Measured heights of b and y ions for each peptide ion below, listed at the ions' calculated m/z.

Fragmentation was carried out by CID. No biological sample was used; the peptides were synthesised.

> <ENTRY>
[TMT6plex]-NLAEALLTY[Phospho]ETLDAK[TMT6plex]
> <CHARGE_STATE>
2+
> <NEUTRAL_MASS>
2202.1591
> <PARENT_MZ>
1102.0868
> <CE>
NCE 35
# m/z,интенсивность (%),отнесение
344.21,8.0,b1
376.28,100.0,y1
447.31,58.0,y2
457.30,16.0,b2
528.33,42.0,b3
562.34,16.0,y3
574.78,7.0,y7^2
657.38,36.0,b4
675.42,13.0,y4
681.84,6.0,y9^2
728.41,45.0,b5
738.38,7.0,y10^2
776.47,22.0,y5
838.42,6.0,y12^2
841.50,65.0,b6
873.94,20.0,y13^2
905.51,15.0,y6
930.48,13.0,y14^2
954.58,60.0,b7
1055.63,65.0,b8
1148.54,22.0,y7
1249.59,33.0,y8
1298.66,13.0,b9
1362.68,35.0,y9
1427.70,11.0,b10
1475.76,21.0,y10
1528.75,10.0,b11
1546.80,23.0,y11
1641.83,4.0,b12
1675.84,19.0,y12
1746.88,5.0,y13
1756.86,25.0,b13
1827.90,16.0,b14
1859.96,8.0,y14
END

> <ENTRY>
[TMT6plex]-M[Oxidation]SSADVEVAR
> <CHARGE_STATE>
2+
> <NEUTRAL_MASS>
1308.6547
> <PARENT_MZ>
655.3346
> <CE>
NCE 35
# m/z,интенсивность (%),отнесение
246.16,2.0,y2
287.17,1.0,y5^2
344.68,1.0,y6^2
345.22,20.0,y3
380.20,11.0,y7^2
464.24,4.0,b2
474.27,4.0,y4
551.27,4.0,b3
573.34,100.0,y5
622.31,10.0,b4
688.36,4.0,y6
737.33,61.0,b5
759.40,3.0,y7
836.40,6.0,b6
846.43,8.0,y8
933.46,2.0,y9
965.44,21.0,b7
1064.51,8.0,b8
1135.55,7.0,b9
END

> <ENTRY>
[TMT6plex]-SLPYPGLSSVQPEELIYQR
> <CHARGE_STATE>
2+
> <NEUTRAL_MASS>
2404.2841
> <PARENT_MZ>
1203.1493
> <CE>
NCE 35
# m/z,интенсивность (%),отнесение
430.29,38.0,b2
466.24,8.0,y3
527.34,6.0,b3
579.32,5.0,y4
690.40,46.0,b4
692.41,15.0,y5
724.87,1.0,y12^2
781.41,1.0,y13^2
787.46,2.0,b5
821.45,14.0,y6
844.48,8.0,b6
858.45,18.0,y15^2
939.98,3.0,y16^2
950.49,2.0,y7
957.56,15.0,b7
988.51,13.0,y17^2
1044.59,20.0,b8
1047.55,64.0,y8
1131.62,6.0,b9
1175.61,24.0,y9
1230.69,12.0,b10
1274.67,8.0,y10
1358.75,37.0,b11
1361.71,16.0,y11
1448.74,29.0,y12
1561.82,6.0,y13
1584.85,8.0,b13
1618.84,9.0,y14
1713.89,6.0,b14
1715.90,100.0,y15
1826.97,5.0,b15
1878.96,6.0,y16
1940.06,7.0,b16
1976.01,91.0,y17
END

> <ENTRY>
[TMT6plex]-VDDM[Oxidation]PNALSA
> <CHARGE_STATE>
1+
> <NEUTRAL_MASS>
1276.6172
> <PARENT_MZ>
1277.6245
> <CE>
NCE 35
# m/z,интенсивность (%),отнесение
444.27,24.0,b2
559.29,100.0,b3
572.30,6.0,y6
706.33,24.0,b4
719.34,4.0,y7
803.38,1.0,b5
917.42,9.0,b6
949.39,2.0,y9
988.46,33.0,b7
1101.54,76.0,b8
1188.58,45.0,b9
END

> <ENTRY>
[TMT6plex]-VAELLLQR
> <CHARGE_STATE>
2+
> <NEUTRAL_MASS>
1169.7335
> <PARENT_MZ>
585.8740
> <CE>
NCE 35
# m/z,интенсивность (%),отнесение
175.12,8.0,y1
303.18,4.0,y2
321.72,1.0,y5^2
329.24,32.0,b1
400.28,16.0,b2
416.26,8.0,y3
529.35,61.0,y4
642.43,100.0,y5
755.49,81.0,b5
771.47,15.0,y6
842.51,69.0,y7
868.57,40.0,b6
996.63,23.0,b7
END

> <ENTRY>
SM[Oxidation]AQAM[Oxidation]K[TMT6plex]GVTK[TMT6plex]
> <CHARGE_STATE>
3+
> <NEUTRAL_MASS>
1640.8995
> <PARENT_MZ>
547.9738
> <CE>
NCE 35
# m/z,интенсивность (%),отнесение
235.07,8.0,b2
306.11,7.0,b3
376.28,25.0,y1
434.17,15.0,b4
477.32,100.0,y2
495.84,20.0,y5^2
505.21,53.0,b5
533.76,18.0,b8^2
569.36,42.0,y6^2
576.39,14.0,y3
583.30,86.0,b9^2
604.88,38.0,y7^2
633.41,44.0,y4
652.24,5.0,b6
668.90,28.0,y8^2
704.42,72.0,y9^2
END